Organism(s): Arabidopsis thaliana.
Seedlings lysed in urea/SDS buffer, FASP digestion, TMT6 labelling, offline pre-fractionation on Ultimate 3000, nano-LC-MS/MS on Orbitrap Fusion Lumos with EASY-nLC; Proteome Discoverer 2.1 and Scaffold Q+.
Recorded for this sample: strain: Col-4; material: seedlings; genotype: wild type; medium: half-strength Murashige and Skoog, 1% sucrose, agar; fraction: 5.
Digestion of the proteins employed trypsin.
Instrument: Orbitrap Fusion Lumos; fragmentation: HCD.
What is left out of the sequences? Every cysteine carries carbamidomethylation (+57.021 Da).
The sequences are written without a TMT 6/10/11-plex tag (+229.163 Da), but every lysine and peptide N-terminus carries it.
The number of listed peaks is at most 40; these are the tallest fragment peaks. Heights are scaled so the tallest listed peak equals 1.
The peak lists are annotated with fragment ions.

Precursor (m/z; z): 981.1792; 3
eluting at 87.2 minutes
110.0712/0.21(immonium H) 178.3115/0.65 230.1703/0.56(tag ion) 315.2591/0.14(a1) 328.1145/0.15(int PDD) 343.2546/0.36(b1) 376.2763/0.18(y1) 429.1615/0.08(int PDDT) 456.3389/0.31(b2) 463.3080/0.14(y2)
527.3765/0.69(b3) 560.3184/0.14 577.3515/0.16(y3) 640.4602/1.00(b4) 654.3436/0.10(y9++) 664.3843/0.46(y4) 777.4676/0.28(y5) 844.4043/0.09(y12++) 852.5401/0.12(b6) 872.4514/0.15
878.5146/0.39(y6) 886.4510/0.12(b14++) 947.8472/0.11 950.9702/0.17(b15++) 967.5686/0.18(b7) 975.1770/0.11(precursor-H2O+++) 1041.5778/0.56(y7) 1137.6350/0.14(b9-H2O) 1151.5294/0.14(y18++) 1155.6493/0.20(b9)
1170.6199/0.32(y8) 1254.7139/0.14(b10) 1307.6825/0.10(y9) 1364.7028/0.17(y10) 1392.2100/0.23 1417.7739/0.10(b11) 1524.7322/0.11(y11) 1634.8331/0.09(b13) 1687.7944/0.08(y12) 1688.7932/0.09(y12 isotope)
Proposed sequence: IIALPDDTSVYCGHEYTLSNSK
Match confidence: 0.90
Not ruled out: none found
Modifications: only the fixed ones
Theoretical neutral mass: 2940.4945 Da
Precursor mass error: +7.2 ppm
Intensity explained: 87%
Bond coverage: 19 of 21
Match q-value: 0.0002
Residues the ladder does not order: P5-D6, T8-S9